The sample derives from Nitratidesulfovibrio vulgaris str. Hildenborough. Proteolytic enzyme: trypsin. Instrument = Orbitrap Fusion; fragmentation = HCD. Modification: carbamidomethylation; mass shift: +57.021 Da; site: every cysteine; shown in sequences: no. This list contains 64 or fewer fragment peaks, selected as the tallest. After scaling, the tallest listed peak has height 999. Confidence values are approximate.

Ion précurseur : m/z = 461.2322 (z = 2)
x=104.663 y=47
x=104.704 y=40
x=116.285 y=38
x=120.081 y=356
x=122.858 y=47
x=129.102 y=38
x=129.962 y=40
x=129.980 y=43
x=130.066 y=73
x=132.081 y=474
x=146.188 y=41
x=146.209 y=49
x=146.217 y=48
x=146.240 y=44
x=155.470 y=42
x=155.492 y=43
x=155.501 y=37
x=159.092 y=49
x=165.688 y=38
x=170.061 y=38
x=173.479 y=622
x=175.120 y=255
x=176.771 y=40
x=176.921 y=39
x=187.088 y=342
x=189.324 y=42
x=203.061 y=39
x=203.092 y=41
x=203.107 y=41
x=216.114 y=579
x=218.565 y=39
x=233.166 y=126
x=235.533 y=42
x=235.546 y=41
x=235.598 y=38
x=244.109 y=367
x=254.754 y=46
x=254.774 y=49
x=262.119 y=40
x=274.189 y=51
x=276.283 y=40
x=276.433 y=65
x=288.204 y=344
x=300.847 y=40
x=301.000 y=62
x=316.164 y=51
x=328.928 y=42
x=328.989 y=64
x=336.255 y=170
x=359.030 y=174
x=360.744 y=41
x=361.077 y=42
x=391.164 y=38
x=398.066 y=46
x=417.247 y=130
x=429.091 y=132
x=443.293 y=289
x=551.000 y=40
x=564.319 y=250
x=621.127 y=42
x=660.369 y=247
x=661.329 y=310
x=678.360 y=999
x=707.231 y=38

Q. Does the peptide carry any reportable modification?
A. No, none.

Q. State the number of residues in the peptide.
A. The peptide is 7 residues long.

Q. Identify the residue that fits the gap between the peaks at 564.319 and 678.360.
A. The spacing of 114.041 matches asparagine (N), whose residue mass is 114.043.

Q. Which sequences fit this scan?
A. GWNFELR, 99%

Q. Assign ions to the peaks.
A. 175.120: y1+; 288.204: y2+; 417.247: y3+; 564.319: y4+; 678.360: y5+; 244.109: b2+; 661.329: y5-NH3+; 216.114: a2+; 262.119: int NF; 391.164: int NFE; 120.081: immonium F; 159.092: immonium W

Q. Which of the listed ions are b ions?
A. b2.

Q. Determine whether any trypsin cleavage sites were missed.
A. Missed cleavages: none.

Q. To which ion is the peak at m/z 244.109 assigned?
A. The peak at m/z 244.109 comes from b2+, that is, the first 2 residues (GW), charge 1+.

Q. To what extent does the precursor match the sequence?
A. The m/z calculates to 461.2325, so the error is -0.7 ppm.